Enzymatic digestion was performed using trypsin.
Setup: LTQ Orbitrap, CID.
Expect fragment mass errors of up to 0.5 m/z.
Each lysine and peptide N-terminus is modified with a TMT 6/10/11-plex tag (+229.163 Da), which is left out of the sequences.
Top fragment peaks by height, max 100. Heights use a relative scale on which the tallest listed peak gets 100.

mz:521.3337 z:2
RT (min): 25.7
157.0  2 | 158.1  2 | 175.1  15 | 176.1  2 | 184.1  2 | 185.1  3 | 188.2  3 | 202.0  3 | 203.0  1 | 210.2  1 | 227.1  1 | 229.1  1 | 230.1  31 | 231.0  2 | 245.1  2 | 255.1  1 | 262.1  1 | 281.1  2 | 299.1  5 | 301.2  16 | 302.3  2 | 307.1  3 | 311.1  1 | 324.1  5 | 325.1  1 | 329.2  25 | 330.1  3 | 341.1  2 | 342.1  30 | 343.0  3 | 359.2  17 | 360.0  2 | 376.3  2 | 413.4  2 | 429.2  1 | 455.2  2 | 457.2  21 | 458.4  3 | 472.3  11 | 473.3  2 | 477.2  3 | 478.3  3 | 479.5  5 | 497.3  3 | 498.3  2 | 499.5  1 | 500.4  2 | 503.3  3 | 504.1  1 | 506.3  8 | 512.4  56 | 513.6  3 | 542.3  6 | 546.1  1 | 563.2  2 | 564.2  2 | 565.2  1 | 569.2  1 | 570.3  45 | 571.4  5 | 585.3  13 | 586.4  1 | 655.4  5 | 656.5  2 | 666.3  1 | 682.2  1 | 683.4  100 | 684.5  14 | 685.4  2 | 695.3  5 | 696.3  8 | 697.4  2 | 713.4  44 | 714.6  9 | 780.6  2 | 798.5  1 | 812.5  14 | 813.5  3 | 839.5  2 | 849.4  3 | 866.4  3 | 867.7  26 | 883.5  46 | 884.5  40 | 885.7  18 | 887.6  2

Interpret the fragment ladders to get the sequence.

The precursor ion (m/z 521.3337, charge 2+) has a neutral mass of 1040.653 Da.

The y ions, taken from the C-terminus, build up from water plus a proton (19.018):
y1 175.1: +156.1 = R
y3 359.2: +184.1 = a gap that fits A + L/I, or P + S (order open)
y4 472.3: +113.1 = L/I
y5 585.3: +113.0 = L/I
y6 713.4: +128.1 = Q
Remainder from the last y ion to MH+: 328.3 = V with the terminal +229.16

b series, reading in from the N-terminus, initial value a proton (1.007):
b1 329.2: +328.2 = V with the terminal +229.16
b2 457.2: +128.0 = Q
b3 570.3: +113.1 = L/I
b4 683.4: +113.1 = L/I
Last b ion to MH+ minus water: 340.2 = an unassigned stretch

Reading, N- to C-terminus: VQLL[184.1 Da]R (unresolved stretches are given as masses). Leu and Ile weigh the same, so both are written L.

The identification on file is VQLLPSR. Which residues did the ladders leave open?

Gap 184.1 -> PS (184.085)
Its calculated mass is 1040.655 Da, and the precursor gives 1040.653.

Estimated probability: 99%
Peak labels:
158.1  y1-NH3
175.1  y1
245.1  y2-NH3
301.2  a1
329.2  b1
359.2  y3
360.0  y3 M+1
457.2  b2
458.4  b2 M+1
472.3  y4
473.3  y4 M+1
512.4  precursor-H2O 2+
542.3  a3
570.3  b3
571.4  b3 M+1
585.3  y5
586.4  y5 M+1
655.4  a4
683.4  b4
684.5  b4 M+1
695.3  y6-H2O
696.3  y6-NH3
697.4  y6-NH3 M+1
713.4  y6
714.6  y6 M+1